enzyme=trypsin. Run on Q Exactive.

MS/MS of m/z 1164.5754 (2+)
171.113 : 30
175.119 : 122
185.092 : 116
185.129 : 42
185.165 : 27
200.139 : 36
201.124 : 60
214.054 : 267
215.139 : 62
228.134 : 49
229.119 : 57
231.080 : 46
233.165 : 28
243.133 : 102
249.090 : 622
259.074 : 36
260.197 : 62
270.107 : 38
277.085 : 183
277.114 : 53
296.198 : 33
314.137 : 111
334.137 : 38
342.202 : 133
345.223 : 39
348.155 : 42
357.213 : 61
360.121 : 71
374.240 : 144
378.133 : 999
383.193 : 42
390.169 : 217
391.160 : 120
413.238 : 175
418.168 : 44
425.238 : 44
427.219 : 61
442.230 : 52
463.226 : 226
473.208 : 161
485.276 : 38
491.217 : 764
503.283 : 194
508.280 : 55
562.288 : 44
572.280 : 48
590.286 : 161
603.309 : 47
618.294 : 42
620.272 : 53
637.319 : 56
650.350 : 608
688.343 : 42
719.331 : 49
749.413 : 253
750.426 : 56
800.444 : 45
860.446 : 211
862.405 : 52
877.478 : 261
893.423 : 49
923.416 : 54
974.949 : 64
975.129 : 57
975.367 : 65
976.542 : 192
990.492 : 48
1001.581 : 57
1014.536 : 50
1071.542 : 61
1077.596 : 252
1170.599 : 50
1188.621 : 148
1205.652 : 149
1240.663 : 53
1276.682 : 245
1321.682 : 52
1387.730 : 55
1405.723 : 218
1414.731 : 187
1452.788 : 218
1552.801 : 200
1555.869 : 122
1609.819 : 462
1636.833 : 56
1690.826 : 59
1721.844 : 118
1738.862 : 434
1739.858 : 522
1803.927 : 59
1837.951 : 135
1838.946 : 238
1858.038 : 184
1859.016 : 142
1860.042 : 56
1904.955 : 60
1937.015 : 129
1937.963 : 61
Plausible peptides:
  TM(+15.99)ELVEGFEAQTVQVFENLK (0.99)
Formula: C103H162N24O35S
Monoisotopic mass: 2327.1355 Da
Explained intensity: 74%
Bond coverage: 17 of 19
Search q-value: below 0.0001
Observed mass: 2327.136 Da
Peak labels: 260.197 y2, 374.240 y3, 503.283 y4, 650.350 y5, 749.413 y6, 877.478 y7, 976.542 y8, 1077.596 y9, 1205.652 y10, 1276.682 y11, 1405.723 y12, 1552.801 y13, 1609.819 y14, 1738.862 y15, 1837.951 y16, 249.090 b2, 378.133 b3, 491.217 b4, 590.286 b5, 719.331 b6, 923.416 b8, 357.213 y3-NH3, 485.276 y4-H2O, 860.446 y7-NH3, 1188.621 y10-NH3, 1387.730 y12-H2O, 1721.844 y15-NH3, 185.092 b2-CH4SO, 231.080 b2-H2O, 314.137 b3-CH4SO, 360.121 b3-H2O, 427.219 b4-CH4SO, 473.208 b4-H2O, 572.280 b5-H2O, 463.226 a4, 562.288 a5, 200.139 internal VQ-CO, 201.124 internal TV, 215.139 internal EL-CO, 228.134 internal VQ, 229.119 internal VE, 243.133 internal EL, 259.074 internal M(+15.99)E-H2O, 277.085 internal M(+15.99)E, 334.137 internal EGF, 342.202 internal ELV, 348.155 internal FEA, 390.169 internal M(+15.99)EL, 391.160 internal FEN, 1739.858 y15 isotope, 1838.946 y16 isotope